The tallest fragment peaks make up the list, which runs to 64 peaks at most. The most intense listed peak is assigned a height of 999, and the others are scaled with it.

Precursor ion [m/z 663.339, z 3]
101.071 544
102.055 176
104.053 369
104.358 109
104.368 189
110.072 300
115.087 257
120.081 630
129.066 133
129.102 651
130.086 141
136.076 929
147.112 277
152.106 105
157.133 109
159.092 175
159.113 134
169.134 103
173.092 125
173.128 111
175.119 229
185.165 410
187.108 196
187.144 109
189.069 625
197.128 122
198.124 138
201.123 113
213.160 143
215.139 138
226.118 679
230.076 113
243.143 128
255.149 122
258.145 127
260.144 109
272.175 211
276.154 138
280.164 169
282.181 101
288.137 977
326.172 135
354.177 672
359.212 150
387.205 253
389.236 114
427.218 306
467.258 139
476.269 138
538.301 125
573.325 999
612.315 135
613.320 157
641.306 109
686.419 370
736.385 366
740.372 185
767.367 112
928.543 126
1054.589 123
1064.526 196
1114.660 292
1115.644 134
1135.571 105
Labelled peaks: y1 +K 147.112, y2 +E 276.154, y3 +L 389.236, y4 +S 476.269, y5 +P 573.325, y6 +Y 736.385, y10 1064.526, y11 +A 1135.571, b2 +MG 189.069, b3 +V 288.137, b4 +V 387.205, b6 +PQ 612.315, b7 +Q 740.372, y1-H2O 129.102, y1-NH3 130.086, y2-H2O 258.145, a3 260.144, a4 359.212, internal GGD 230.076, internal PQQ 354.177, internal PSLE 427.218, internal PQQL 467.258, internal PQQLA 538.301, Q immonium 101.071, E immonium 102.055, M immonium 104.053, Y immonium 136.076
Proposed peptides:
- MGVVPQQLAGGDVYPSLEK, 90%
Chemical formula: C88H142N22O28S
Calculated mass: 1987.0085 Da
Intensity explained: 56%
Source protein: ABC transporter, substrate-binding protein, family 7 (L490_4178, A0ABR4RIB3)
Taxon: Bordetella bronchiseptica
Stretches of unproven order: M1-G2, P5-Q6, G10-V13

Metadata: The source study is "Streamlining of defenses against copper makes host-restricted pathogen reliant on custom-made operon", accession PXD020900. Sample: Bordetella bronchiseptica. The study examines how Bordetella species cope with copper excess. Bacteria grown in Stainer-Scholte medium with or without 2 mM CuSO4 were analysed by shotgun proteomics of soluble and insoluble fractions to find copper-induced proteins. Conditions of this sample: material: cells; medium: Stainer-Scholte medium. The protease here was trypsin. Measurements were performed with Q Exactive as the instrument.